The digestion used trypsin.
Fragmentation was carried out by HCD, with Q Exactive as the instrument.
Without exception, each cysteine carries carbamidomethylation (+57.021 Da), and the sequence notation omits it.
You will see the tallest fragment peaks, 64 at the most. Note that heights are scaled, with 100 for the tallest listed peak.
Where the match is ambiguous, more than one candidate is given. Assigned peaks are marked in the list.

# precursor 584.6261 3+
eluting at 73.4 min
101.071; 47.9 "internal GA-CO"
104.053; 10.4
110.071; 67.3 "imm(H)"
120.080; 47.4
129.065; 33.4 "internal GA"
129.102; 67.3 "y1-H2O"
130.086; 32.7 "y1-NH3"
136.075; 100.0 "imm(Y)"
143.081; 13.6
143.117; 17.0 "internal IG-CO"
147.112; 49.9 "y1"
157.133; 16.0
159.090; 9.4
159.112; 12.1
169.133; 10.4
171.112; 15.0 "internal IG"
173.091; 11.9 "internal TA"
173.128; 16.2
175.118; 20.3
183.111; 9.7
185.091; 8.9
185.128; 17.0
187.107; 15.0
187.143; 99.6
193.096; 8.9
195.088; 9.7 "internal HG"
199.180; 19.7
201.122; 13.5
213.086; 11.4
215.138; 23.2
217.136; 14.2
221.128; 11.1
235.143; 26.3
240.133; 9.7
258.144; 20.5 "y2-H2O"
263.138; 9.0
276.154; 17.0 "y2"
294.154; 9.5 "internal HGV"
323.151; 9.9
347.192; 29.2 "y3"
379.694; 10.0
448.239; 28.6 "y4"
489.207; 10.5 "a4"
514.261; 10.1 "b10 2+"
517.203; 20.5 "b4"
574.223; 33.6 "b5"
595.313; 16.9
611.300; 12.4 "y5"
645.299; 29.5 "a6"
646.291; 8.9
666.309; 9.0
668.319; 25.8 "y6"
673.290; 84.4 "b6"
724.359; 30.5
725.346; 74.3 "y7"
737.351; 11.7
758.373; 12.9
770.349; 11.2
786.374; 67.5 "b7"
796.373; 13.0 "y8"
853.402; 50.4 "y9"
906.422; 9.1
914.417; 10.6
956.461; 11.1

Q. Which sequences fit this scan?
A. DTYHGVLIGAGGYTAEK (prob. 0.99)